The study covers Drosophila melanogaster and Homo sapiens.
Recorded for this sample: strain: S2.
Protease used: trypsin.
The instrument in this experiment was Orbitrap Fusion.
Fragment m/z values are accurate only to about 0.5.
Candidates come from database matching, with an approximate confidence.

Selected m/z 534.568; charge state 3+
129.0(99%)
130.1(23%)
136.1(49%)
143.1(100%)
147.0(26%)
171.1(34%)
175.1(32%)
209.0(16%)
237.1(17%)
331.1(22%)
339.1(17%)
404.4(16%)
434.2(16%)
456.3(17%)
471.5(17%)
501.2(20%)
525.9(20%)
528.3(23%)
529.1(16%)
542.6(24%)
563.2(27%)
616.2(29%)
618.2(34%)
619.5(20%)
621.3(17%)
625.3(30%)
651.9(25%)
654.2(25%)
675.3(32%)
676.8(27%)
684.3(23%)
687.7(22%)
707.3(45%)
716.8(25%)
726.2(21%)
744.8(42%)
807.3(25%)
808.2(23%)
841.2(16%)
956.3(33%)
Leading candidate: AVEAM[Oxidation]KDDYEC[Carbamidomethyl]VR (99%)
Modifications: oxidation on M5 and carbamidomethylation on C11 | Monoisotopic mass: 1600.6861 Da | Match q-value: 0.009 | Protein: Integrator complex subunit 4 (IntS4, Q9W3E1) | Location: 294-306 | Organism: Drosophila melanogaster | Precursor neutral mass: 1600.682 Da | Order not shown by the fragments: A1-V2, C11-V12
Fragment assignments:
immonium Y 136.1
a2 143.1
b2 171.1
y1 175.1
y3 434.2
y8(2+) 542.6
y4 563.2
y9(2+) 616.2
y10(2+) 651.9
y11(2+) 716.8
y5 726.2
y6 841.2
y7 956.3